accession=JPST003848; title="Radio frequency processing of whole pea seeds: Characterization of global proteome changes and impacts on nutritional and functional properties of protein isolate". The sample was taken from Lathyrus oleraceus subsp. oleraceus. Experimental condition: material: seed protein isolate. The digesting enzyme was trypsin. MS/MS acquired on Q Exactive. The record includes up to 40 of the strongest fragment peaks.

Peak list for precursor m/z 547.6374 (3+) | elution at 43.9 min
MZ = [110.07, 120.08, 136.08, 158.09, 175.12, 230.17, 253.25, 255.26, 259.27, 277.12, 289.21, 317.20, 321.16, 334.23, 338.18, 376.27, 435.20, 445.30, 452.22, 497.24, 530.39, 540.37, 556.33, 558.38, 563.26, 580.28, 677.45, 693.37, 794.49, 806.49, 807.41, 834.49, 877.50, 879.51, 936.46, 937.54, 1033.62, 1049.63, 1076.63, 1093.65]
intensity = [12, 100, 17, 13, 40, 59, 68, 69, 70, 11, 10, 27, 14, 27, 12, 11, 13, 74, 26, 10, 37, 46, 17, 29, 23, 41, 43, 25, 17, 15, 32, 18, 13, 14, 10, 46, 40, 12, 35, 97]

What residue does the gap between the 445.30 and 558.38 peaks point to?
Observed difference: 113.08. Matching residue: leucine or isoleucine (L/I). Residue mass: 113.08.

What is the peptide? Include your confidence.
SK[+229.1629]IFENLQNYR (99%)

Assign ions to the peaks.
* 120.08 = imm(F)
* 136.08 = imm(Y)
* 158.09 = y1-NH3+
* 175.12 = y1+
* 230.17 = cleaved tag
* 277.12 = internal FE
* 321.16 = y2-NH3+
* 338.18 = y2+
* 435.20 = y3-NH3+
* 445.30 = b2+
* 452.22 = y3+
* 530.39 = a3+
* 540.37 = b3-H2O+
* 558.38 = b3+
* 563.26 = y4-NH3+
* 580.28 = y4+
* 693.37 = y5+
* 806.49 = a5+
* 807.41 = y6+
* 834.49 = b5+
* 936.46 = y7+

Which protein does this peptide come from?
Provicilin (P02854, Pisum sativum), residues 51 to 61; the same sequence is also encoded elsewhere (other genes: 18).

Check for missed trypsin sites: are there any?
1 skipped, after K2.

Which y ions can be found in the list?
y1, y2, y3, y4, y5, y6 and y7.